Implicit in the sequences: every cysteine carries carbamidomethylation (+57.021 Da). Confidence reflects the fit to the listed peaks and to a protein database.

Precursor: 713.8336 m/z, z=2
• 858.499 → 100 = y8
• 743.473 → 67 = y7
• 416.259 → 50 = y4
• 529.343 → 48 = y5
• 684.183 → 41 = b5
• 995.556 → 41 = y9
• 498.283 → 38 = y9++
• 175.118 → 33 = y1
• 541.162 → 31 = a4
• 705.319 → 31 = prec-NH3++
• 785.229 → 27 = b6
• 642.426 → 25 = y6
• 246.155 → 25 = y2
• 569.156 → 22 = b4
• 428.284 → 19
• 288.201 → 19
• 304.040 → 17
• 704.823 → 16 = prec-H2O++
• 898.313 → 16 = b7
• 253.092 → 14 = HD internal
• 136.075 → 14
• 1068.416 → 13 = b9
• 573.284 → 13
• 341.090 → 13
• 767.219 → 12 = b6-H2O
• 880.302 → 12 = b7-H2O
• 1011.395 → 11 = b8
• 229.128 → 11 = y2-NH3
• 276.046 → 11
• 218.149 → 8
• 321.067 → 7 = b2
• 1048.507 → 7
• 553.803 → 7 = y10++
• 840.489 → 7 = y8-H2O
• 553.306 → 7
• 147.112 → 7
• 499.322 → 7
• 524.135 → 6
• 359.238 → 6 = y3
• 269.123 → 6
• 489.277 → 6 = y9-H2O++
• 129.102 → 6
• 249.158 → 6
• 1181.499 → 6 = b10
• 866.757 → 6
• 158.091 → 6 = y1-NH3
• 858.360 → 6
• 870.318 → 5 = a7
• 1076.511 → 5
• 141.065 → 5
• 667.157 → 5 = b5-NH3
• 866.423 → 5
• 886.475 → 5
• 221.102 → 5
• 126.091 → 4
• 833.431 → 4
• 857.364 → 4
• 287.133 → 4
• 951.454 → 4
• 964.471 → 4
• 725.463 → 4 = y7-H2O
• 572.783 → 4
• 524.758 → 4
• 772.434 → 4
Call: CCQ(-17.03)HDTILGIAR
Confidence: very likely, 90%
Modifications: ammonia loss on Q3; Molecular formula: C58H95N19O19S2; Precursor mass error: +2.3 ppm; Share of listed intensity explained: 76%

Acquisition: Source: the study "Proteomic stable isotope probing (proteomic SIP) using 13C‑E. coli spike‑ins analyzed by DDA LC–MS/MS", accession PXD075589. Fecal and culture pellets lysed in SDS/DTT with sonication, TCA/acetone precipitation, urea resolubilisation, iodoacetamide alkylation, FASP trypsin digestion, desalting; spike-in mixes analysed by nanoLC-MS/MS (XSelect CSH C18) on Orbitrap Fusion in DDA mode. The sample: organism: mouse gut microbiome with Escherichia coli spike-in; material: feces peptides spiked with E. coli peptides; treatment: 13C-labeled E. coli peptide spike-in; dose: 50 atom% 13C. Digested with trypsin. Acquisition: HCD on Orbitrap Fusion.